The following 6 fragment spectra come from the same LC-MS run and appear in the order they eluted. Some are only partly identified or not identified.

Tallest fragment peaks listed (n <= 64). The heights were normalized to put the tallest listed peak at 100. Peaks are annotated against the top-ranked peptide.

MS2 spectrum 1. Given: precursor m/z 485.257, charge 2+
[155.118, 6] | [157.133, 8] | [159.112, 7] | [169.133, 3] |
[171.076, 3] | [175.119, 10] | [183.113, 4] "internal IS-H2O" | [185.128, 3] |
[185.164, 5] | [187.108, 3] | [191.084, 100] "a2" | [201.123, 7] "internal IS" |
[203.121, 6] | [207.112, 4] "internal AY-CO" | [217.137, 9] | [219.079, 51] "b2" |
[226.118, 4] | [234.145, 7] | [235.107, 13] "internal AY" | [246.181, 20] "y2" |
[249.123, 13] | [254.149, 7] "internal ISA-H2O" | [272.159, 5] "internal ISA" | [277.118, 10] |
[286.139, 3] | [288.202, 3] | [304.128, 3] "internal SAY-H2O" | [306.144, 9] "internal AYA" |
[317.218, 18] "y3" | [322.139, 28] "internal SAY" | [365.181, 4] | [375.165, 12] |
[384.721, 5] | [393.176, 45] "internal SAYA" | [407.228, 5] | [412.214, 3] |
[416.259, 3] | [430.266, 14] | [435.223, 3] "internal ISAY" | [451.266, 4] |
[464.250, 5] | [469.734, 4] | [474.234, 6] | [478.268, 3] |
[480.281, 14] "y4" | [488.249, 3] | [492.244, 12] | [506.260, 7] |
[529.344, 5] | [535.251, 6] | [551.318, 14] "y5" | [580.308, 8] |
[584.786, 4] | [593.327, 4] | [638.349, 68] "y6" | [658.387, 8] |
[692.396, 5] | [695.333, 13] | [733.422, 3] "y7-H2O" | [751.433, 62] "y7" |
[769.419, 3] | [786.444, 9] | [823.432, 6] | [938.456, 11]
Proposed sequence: SMISAYAVK, 99%
Explained intensity: 63% | Cleavages seen: 6 of 8 | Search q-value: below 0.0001 | From protein: enoyl-CoA hydratase (SPO0147, Q5LWT8)
Further peaks fit a co-eluting peptide: GDIVMDKDEYIR [z=3] - y1 175.119, b3 286.139, y2 288.202, y3 451.266, y4 580.308, y5 695.333, y6 823.432, y7 938.456

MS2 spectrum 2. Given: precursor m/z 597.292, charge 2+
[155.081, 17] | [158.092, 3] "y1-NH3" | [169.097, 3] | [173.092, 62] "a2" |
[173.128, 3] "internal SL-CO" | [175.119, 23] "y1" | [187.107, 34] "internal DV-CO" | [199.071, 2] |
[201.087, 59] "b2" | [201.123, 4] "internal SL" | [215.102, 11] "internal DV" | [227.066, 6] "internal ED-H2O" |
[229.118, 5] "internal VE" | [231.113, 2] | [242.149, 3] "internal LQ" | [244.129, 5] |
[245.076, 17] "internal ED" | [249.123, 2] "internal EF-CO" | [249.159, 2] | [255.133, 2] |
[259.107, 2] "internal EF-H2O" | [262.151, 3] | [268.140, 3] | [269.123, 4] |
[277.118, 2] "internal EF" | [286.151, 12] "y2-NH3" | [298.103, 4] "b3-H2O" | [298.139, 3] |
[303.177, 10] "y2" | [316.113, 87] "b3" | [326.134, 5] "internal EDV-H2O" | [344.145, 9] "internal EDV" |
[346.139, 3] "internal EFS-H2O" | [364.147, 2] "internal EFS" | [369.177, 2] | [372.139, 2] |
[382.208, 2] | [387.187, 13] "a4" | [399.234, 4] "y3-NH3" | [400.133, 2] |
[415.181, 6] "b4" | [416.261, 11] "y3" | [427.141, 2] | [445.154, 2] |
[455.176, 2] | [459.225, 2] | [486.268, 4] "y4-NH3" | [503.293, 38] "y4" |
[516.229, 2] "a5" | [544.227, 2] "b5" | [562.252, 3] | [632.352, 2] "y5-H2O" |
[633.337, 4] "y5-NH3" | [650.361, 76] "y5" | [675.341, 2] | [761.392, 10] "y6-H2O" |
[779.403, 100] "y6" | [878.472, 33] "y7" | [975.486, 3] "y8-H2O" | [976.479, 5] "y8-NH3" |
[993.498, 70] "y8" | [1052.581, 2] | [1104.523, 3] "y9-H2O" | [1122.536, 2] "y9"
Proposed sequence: AEDVEFSLQR, 99%
Explained intensity: 92% | Cleavages seen: 9 of 9 | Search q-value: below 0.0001 | From protein: Peptide/opine/nickel uptake family ABC transporter, periplasmic substrate-binding protein (SPO1543, Q5LT71)

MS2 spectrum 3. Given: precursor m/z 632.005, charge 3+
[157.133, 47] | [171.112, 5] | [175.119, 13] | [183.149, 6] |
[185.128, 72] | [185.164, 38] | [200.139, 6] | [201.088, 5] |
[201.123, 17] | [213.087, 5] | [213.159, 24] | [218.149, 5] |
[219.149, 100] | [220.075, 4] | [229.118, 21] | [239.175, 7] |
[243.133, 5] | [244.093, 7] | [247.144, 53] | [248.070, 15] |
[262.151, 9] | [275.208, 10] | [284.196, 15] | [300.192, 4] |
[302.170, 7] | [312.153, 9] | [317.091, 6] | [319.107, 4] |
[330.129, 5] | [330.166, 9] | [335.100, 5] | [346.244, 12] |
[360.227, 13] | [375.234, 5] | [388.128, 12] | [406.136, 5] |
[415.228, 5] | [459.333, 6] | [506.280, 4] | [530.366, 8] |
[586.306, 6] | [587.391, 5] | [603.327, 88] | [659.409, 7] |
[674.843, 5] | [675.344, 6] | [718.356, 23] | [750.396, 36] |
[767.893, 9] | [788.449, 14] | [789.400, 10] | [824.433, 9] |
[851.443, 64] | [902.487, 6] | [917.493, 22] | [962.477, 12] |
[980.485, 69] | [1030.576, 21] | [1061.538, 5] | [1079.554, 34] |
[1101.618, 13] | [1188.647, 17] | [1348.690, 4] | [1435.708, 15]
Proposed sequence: none found

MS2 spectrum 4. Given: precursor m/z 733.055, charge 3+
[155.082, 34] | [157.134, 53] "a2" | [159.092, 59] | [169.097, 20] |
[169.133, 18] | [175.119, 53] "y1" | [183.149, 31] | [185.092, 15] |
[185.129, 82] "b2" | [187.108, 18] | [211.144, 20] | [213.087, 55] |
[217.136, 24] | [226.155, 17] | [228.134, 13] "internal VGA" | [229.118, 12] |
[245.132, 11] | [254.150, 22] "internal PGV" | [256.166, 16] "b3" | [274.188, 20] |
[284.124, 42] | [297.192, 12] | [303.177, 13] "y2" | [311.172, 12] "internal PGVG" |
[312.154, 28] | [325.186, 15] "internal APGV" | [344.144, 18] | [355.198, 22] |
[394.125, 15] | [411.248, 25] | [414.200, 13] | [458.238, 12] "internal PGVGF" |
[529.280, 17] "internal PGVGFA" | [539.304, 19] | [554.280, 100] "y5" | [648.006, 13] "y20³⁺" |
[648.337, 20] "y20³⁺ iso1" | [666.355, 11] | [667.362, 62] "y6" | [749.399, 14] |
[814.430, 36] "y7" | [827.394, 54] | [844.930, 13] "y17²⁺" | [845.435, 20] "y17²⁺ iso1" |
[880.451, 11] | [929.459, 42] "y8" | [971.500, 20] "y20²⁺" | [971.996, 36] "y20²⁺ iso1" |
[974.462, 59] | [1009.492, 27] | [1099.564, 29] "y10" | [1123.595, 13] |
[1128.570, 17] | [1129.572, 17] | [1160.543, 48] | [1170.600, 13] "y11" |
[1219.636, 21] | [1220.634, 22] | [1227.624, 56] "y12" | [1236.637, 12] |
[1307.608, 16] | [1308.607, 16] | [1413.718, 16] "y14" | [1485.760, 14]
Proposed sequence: ALAPGVGFASVGAGLDFLGGHQR, 99%
Explained intensity: 46% | Cleavages seen: 13 of 22 | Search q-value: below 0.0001 | From protein: Glycosyl transferase, WecB/TagA/CpsF family (SPO0851, Q5LV51)
Further peaks fit a co-eluting peptide: APDVLDDYFWFC(+57.02)QQHVR [z=3] - b2 169.097, y2 274.188, b3 284.124, y3 411.248, y4 539.304, y6 827.394, y7 974.462, y8 1160.543, y9 1307.608

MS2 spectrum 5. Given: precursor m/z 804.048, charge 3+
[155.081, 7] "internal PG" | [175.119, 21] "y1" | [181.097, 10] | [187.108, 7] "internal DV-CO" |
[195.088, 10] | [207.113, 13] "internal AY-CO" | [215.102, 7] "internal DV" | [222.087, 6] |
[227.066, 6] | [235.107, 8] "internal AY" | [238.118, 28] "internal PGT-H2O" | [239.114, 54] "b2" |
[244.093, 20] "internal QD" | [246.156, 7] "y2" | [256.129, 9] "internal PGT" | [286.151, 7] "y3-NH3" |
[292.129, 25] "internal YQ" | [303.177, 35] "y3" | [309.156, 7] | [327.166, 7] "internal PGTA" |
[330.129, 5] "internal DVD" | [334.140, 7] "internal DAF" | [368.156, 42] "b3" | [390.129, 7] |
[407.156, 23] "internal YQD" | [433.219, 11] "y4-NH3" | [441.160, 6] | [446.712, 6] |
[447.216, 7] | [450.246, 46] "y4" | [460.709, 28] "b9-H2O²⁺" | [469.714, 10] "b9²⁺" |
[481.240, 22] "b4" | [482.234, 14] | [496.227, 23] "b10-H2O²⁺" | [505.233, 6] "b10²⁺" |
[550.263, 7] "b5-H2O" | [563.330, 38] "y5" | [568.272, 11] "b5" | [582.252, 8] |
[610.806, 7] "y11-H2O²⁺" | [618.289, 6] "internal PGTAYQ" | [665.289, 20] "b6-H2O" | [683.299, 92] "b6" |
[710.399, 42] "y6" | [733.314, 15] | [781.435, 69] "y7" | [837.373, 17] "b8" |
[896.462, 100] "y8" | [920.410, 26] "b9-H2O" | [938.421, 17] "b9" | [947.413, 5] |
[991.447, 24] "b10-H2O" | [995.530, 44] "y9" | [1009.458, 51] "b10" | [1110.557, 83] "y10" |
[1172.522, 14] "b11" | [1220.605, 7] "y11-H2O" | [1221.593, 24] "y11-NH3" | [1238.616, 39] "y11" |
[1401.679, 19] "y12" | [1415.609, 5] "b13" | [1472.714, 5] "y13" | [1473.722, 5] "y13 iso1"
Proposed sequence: THELSDPGTAYQDVDAFLFGAR, 99%
Explained intensity: 92% | Cleavages seen: 19 of 21 | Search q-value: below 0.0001 | From protein: Porin domain-containing protein (SPO2290, Q5LR41)

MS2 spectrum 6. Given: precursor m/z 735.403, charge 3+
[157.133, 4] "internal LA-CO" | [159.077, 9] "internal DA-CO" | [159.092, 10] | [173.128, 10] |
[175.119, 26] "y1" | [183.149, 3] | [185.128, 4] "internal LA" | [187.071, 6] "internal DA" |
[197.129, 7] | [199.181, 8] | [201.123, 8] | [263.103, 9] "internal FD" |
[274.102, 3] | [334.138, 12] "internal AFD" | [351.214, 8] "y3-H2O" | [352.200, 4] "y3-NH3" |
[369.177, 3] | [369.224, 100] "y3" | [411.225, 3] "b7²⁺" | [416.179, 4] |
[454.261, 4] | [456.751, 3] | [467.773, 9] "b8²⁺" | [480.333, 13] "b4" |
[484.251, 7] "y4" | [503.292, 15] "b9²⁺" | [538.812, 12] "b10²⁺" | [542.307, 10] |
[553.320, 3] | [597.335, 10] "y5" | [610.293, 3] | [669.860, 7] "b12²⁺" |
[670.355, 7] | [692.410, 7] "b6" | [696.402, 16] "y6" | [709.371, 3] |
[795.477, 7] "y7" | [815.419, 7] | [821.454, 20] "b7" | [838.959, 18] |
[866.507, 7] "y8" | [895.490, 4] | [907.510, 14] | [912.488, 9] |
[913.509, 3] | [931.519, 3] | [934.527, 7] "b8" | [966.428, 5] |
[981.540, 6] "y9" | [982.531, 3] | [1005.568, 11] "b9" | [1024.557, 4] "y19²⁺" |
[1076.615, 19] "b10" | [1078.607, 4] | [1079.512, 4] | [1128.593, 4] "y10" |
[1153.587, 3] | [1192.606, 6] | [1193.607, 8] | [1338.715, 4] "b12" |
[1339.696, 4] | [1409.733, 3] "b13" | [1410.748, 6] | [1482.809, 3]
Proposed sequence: RPLLPDELAAFDAVVLDPPR, 99%
Explained intensity: 66% | Cleavages seen: 15 of 19 | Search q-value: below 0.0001 | From protein: 23S rRNA (Uracil-5-)-methyltransferase rumA (rumA, Q5LWH2)

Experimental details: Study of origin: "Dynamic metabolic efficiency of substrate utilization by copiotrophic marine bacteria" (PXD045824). Organisms in this study: Alteromonas macleodii and Ruegeria pomeroyi DSS-3. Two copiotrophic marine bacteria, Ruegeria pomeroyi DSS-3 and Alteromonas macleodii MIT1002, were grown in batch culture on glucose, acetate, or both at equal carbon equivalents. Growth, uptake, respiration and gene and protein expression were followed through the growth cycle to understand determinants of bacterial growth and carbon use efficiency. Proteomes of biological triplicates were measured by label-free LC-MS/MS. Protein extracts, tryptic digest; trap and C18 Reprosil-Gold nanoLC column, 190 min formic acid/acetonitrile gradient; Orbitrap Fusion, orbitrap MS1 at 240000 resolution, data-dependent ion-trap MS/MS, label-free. Recorded for this sample: strain: DSS-3; material: cells; medium: acetate. Proteolysis: trypsin. Acquisition instrument: Orbitrap Fusion.